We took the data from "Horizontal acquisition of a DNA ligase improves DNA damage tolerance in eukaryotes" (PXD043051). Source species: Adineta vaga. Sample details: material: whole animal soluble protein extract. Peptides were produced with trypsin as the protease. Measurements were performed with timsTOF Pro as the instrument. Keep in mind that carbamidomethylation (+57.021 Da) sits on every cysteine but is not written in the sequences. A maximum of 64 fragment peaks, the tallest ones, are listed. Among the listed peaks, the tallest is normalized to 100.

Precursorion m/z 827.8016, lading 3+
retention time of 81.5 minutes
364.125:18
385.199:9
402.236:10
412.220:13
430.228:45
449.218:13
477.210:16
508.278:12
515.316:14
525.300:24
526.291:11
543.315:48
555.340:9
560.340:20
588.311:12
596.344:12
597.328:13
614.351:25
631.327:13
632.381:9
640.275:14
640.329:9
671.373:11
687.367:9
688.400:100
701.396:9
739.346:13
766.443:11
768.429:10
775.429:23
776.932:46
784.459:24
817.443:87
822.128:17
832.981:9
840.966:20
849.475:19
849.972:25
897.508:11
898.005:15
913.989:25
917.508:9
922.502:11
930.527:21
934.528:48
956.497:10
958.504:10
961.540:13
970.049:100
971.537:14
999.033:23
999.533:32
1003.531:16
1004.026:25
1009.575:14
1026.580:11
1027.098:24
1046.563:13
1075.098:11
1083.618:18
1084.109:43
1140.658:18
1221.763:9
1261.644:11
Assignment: TTLNIAGIKPLVTNDLEGALQATK
Posterior probability: 90%
Other contenders: none close
Modifications: none | Elemental formula: C109H189N29O36 | Theoretical neutral mass: 2480.3850 Da | Explained intensity: 61% | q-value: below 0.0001 | Source protein: Ig-like domain-containing protein (XAT740_LOCUS62722, A0A816HPL7) | Position in protein: 63-86 | Order not fixed by the main ion series: T1-L3, K9-V12, T13-D15, G18-A19, L20-K24
Peak annotations:
402.236	a(4)
412.220	b(4)-H2O
430.228	b(4)
515.316	a(5)
525.300	b(5)-H2O
526.291	b(5)-NH3
543.315	b(5)
560.340	y(5)
596.344	b(6)-H2O
597.328	b(6)-NH3
614.351	b(6)
640.329	int. PLVTND
671.373	b(7)
688.400	y(7)
766.443	b(8)-H2O
784.459	b(8)
817.443	y(8)
822.128	precursor-NH3+++
832.981	b(16)++
840.966	y(16)-NH3++
849.475	y(16)++
849.972	y(16)++ M+1
897.508	b(17)++
898.005	b(17)++ M+1
917.508	b(18)-NH3++
930.527	y(9)
934.528	y(18)++
961.540	b(19)++
970.049	y(19)++
1026.580	y(20)++
1075.098	y(21)-NH3++
1083.618	y(21)++
1221.763	b(12)